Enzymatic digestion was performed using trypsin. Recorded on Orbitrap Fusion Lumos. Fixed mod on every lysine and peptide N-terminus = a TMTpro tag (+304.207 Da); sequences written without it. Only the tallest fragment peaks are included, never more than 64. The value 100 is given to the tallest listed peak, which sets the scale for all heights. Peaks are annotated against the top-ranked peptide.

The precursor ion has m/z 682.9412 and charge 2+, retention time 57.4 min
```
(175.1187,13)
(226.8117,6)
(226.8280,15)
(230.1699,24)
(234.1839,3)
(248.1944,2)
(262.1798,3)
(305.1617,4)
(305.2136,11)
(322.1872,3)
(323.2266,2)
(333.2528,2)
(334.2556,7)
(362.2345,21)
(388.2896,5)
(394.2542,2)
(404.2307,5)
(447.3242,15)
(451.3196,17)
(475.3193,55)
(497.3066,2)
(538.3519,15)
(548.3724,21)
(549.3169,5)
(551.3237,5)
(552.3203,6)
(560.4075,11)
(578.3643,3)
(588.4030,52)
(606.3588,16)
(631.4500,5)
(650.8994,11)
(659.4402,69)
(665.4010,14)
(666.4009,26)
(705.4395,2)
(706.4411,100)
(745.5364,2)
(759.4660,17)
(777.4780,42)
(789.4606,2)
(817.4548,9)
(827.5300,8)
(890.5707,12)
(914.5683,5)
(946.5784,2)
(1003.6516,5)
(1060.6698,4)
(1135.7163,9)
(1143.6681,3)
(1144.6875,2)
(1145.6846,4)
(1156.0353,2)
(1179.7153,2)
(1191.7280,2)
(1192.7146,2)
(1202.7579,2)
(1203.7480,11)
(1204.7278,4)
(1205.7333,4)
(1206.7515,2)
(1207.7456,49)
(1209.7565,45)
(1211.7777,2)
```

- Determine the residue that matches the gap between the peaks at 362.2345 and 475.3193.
  A residue mass of 113.0841, that of leucine or isoleucine (L/I), matches the observed gap of 113.0848.

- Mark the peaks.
  706.4411 -> y4 | 659.4402 -> b4 | 475.3193 -> b2 | 588.4030 -> b3 | 777.4780 -> y5 | 362.2345 -> b1 | 759.4660 -> y5-18 | 451.3196 -> y1 | 538.3519 -> y2 | 447.3242 -> a2 | 305.2136 -> cleaved tag | 560.4075 -> a3 | 827.5300 -> b6 | 914.5683 -> b7 | 631.4500 -> a4 | 1003.6516 -> y7

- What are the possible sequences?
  {"GLIAPASK": "confident"}

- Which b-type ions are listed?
  b1, b2, b3, b4, b6 and b7.

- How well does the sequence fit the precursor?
  m/z (calc) = 682.9415; error = -0.4 ppm.

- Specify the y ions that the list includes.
  y1, y2, y4, y5 and y7.